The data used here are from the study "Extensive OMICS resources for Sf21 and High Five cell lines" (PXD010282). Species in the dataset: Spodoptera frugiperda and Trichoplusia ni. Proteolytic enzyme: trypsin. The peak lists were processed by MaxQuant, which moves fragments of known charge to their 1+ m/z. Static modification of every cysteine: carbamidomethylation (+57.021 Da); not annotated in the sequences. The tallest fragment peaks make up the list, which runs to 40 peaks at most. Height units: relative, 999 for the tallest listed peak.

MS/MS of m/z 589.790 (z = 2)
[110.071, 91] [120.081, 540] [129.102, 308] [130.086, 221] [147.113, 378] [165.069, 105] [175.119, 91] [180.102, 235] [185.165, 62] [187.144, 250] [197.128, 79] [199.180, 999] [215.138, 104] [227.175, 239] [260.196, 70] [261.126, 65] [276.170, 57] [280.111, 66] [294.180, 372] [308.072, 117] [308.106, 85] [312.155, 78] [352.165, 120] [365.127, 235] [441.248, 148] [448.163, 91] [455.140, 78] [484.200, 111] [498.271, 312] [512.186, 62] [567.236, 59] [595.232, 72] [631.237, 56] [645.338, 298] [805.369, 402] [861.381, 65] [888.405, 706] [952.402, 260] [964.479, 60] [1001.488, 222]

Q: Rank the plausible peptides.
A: LLM[Oxidation]CFGFFK
Certainty: high

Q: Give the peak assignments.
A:
ion	m/z
imm(F)	120.081
y(1)-H2O	129.102
y(1)-NH3	130.086
y(1)	147.113
a(2)	199.180
b(2)	227.175
internal LM[Oxidation]	261.126
y(2)-H2O	276.170
internal CF-CO	280.111
y(2)	294.180
internal M[Oxidation]C	308.072
internal CF	308.106
internal FGF	352.165
internal CFG	365.127
y(3)	441.248
internal M[Oxidation]CF	455.140
y(4)	498.271
y(5)	645.338
y(6)	805.369
y(7)-CH4SO	888.405
y(7)	952.402
y(8)-CH4SO	1001.488

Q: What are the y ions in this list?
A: y1, y2, y3, y4, y5, y6 and y7.

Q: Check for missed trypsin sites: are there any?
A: None.

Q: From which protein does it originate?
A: E2 ubiquitin-conjugating enzyme (SFRICE_004398, A0A2H1VE70, Spodoptera frugiperda), residues 470 to 478 (not unique: other genes encoding it, 2).